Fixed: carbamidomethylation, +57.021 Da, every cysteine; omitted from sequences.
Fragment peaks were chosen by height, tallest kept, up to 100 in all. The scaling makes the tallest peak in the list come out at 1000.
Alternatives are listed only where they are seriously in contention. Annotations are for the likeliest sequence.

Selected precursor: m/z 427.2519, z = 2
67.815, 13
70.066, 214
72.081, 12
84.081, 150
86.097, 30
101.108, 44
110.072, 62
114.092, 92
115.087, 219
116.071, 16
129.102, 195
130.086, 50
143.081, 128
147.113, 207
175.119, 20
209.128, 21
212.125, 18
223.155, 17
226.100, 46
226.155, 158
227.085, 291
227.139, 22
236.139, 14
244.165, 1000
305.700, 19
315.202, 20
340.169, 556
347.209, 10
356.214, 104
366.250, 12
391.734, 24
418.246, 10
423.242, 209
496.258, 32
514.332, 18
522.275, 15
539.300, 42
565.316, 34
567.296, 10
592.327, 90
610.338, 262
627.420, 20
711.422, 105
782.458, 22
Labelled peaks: 147.11 -> y1 | 244.17 -> y2 | 610.34 -> b5 | 129.10 -> y1-H2O | 130.09 -> y1-NH3 | 226.16 -> y2-H2O | 227.14 -> y2-NH3 | 592.33 -> b5-H2O | 418.25 -> prec-H2O²⁺ | 70.07 -> Imm-P | 72.08 -> Imm-V | 84.08 -> Imm-K-NH3 | 86.10 -> Imm-L/I | 101.11 -> Imm-K | 110.07 -> Imm-H
Peptide call: IIM(ox)VHPK
Match confidence: 0.85
PTMs: oxidation on M3 | Mass error: +0.1 ppm | Share of listed intensity explained: 54% | Backbone bonds with an ion: 2 of 6 | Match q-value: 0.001 | From protein: Type 2 DNA topoisomerase 6 subunit B-like (TOP6BL, Q8N6T0) | Position in protein: 67-73 | Precursor neutral mass: 852.489 Da | Order not shown by the fragments: I1-H5

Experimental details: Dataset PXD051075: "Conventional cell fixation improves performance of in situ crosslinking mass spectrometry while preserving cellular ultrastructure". The study covers Escherichia coli and Homo sapiens. Recorded for this sample: strain: A549; material: cells; treatment: 4% formaldehyde fixation + 0.1% Triton X-100 permeabilization; dose: 1 mM labeling reagent; time: 30 min labeling; medium: Ham's F-12K with 10% FBS. The protease here was trypsin. Acquisition: HCD on Orbitrap Eclipse.